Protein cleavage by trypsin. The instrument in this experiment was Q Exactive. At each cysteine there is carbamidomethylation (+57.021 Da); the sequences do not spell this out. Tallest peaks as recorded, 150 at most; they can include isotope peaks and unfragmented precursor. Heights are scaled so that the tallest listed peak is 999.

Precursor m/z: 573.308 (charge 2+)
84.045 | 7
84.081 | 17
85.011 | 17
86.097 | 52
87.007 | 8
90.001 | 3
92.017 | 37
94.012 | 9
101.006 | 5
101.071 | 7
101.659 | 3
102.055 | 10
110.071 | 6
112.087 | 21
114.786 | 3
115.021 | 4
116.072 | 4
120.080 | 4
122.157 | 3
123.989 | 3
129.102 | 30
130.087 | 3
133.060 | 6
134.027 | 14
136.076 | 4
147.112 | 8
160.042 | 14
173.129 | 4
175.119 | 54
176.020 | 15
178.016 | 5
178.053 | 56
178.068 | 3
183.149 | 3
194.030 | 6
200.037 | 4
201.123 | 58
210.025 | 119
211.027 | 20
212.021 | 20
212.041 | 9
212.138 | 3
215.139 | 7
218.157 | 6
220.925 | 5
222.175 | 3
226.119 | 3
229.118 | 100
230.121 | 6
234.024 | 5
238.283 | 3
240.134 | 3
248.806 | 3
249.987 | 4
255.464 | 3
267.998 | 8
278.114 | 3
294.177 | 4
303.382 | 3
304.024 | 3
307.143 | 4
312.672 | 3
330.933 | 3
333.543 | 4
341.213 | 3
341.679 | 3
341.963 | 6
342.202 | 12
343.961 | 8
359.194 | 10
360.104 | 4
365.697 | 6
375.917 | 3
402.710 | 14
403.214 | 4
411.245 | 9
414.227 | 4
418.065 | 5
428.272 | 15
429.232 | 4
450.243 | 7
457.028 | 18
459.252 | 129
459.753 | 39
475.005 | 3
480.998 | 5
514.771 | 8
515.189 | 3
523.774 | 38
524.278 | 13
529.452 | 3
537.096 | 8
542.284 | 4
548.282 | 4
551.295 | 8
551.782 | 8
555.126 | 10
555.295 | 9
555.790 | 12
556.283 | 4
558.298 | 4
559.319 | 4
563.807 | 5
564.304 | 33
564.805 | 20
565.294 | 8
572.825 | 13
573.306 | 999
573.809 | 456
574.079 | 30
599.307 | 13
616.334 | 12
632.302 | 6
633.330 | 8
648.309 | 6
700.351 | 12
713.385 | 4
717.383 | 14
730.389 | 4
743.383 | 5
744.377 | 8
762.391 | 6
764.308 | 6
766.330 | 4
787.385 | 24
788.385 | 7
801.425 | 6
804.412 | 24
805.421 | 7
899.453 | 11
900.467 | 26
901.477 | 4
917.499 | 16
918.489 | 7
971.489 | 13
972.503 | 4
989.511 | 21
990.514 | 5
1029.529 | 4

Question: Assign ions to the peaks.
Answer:
175.119  y1
428.272  y3
616.334  y5
717.383  y6
359.194  y6++
804.412  y7
402.710  y7++
917.499  y8
459.252  y8++
523.774  y9++
229.118  b2
342.202  b3
429.232  b4
971.489  b9
411.245  y3-NH3
542.284  y4-NH3
599.307  y5-NH3
700.351  y6-NH3
787.385  y7-NH3
900.467  y8-NH3
450.243  y8-H2O++
514.771  y9-H2O++
201.123  a2
564.304  precursor-H2O++
573.306  precursor++
84.045  imm(E-H2O)
86.097  imm(L/I)
102.055  imm(E)
112.087  imm(R-NH3)
230.121  b2 isotope
403.214  y7++ isotope
459.753  y8++ isotope
524.278  y9++ isotope
564.805  precursor-H2O++ isotope
573.809  precursor++ isotope
788.385  y7-NH3 isotope
805.421  y7 isotope
901.477  y8-NH3 isotope

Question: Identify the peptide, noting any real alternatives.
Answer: VELSTGMPRR (99%)

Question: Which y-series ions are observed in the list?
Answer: y1, y3, y5, y6, y7, y8 and y9.

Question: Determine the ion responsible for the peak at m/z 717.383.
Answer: At m/z 717.383: y6, corresponding to the last 6 residues (TGMPRR), charge 1+.

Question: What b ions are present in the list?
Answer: b2, b3, b4 and b9.